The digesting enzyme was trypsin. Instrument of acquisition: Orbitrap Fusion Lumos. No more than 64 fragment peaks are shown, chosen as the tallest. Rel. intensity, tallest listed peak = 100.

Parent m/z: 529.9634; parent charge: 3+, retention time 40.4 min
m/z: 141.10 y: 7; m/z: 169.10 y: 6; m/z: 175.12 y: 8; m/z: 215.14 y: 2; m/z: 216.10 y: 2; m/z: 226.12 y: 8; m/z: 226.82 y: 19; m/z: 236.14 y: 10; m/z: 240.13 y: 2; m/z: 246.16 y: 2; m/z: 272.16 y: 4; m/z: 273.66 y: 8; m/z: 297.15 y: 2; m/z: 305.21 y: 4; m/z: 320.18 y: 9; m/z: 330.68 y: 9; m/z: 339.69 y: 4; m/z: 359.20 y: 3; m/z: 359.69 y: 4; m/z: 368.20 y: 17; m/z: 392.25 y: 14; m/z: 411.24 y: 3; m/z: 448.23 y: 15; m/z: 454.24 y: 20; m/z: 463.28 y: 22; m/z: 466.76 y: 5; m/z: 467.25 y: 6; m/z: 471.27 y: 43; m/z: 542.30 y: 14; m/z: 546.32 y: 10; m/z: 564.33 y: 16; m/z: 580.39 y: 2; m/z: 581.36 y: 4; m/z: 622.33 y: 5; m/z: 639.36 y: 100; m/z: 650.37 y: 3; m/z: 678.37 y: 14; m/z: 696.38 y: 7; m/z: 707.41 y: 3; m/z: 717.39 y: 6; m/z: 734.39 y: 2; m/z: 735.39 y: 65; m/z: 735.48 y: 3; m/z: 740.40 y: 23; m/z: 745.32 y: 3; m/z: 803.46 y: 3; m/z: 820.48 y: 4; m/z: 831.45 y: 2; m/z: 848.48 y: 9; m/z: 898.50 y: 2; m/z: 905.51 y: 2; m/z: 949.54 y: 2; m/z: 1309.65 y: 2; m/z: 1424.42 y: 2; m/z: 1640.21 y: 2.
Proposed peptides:
1. (tmtpro)-SATNGLTPAPQAR [firm]
Modifications: a TMTpro tag on the N-terminus; Molecular formula: C61[13C]7H115N19[15N]2O22; Theoretical neutral mass: 1586.8701 Da; Precursor mass error: -1.1 ppm; Backbone bonds with an ion: 11 of 12; Observed mass: 1586.868 Da; Order not fixed by the main ion series: P10-Q11
Marked peaks:
141.10: int(PA-CO)
169.10: int(PA)
175.12: y_1
215.14: int(LT)
216.10: int(TN)
226.12: int(PQ)
236.14: y_4^2
246.16: y_2
272.16: int(GLT)
297.15: int(APQ)
305.21: intact tag
320.18: y_6^2
392.25: b_1
454.24: y_4-NH3
463.28: b_2
471.27: y_4
542.30: y_5
546.32: b_3-H2O
564.33: b_3
622.33: y_6-NH3
639.36: y_6
650.37: a_4
678.37: b_4
717.39: b_5-H2O
735.39: b_5
740.40: y_7
820.48: a_6
831.45: b_6-NH3
848.48: b_6